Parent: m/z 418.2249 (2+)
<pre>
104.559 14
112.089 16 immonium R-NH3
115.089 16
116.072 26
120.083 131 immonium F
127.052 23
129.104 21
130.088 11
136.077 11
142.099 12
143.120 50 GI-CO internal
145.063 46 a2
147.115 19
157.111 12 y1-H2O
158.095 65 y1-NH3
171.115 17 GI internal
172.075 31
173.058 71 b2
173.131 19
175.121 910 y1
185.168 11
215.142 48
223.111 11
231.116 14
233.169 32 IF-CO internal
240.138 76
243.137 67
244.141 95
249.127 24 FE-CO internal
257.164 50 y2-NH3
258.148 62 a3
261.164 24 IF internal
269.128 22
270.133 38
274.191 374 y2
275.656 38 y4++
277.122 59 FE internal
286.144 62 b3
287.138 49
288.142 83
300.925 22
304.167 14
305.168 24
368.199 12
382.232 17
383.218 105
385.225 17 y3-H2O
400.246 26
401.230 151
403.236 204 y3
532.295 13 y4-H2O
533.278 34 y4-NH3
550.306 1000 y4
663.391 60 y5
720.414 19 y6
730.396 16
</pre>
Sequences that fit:
1) DGIFEVR	confident
Modified residues: none
Molecular formula: C37H58N10O12
Calculated monoisotopic mass: 834.4236 Da
Mass error: +14.0 ppm
Share of listed intensity explained: 75%
Order taken from the database: none

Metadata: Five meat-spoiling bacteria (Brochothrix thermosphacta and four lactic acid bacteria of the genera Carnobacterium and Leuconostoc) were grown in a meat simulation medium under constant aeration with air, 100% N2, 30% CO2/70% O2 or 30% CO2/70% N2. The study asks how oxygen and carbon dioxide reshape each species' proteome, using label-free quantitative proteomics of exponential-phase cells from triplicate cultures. Conditions of this sample: material: bacterial cells; medium: meat simulation medium; time: exponential growth phase. Digested with trypsin. Fragmentation was carried out by HCD, with Q Exactive HF-X as the instrument.